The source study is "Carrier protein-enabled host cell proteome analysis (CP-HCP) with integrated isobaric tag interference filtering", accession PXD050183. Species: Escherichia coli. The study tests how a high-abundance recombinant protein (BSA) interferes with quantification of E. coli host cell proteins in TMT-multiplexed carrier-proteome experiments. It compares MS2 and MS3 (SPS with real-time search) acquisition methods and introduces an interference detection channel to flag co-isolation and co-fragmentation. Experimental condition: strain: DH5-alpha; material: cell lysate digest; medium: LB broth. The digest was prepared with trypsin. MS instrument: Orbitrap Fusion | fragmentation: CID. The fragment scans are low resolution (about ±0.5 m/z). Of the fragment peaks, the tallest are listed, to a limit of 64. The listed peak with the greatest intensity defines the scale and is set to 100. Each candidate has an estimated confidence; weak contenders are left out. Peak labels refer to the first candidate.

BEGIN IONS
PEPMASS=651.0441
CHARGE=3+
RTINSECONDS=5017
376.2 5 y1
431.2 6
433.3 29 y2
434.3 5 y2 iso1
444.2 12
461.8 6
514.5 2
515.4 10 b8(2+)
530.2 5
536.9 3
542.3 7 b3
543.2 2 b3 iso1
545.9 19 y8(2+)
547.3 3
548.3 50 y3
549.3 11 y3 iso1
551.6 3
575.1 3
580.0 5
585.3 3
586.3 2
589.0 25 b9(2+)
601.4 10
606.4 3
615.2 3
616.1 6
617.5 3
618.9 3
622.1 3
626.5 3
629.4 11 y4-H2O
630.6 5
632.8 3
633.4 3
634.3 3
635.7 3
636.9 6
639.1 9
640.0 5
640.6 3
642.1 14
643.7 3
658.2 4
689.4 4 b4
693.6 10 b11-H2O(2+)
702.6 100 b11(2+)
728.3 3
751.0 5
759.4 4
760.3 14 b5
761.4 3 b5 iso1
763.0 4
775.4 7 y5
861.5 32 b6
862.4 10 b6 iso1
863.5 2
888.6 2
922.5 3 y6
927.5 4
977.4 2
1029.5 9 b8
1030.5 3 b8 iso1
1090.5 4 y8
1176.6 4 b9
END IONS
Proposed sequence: (+229.16)-QAIFATPAFQVDGK(+229.16)
Probability correct: 99%
PTMs: a TMT 6/10/11-plex tag on the N-terminus and a TMT 6/10/11-plex tag on K14
Molecular formula: C85[13C]8H145N19[15N]2O24
Calculated mass: 1950.0980 Da
Intensity explained: 69%
Bond coverage: 9 of 13
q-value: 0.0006
Protein's organism: Escherichia coli
Precursor neutral mass: 1950.110 Da
Order not shown by the fragments: Q1-I3, P7-A8, Q10-V11